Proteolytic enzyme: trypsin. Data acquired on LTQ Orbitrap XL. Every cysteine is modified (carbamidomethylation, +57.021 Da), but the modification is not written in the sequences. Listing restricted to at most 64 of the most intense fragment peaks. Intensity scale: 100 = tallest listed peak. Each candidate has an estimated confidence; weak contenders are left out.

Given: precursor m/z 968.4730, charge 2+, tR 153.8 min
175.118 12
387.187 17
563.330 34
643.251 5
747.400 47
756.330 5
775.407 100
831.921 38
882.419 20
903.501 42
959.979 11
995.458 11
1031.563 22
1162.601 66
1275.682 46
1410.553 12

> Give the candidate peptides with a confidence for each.
  TGDGCGLLMQKPDQFLR: 99%

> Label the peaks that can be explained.
- y1, 175.118
- y4, 563.330
- y6, 775.407
- y7, 903.501
- y8, 1031.563
- y9, 1162.601
- y10, 1275.682
- y14^2, 831.921
- b7-H2O, 643.251
- b8-H2O, 756.330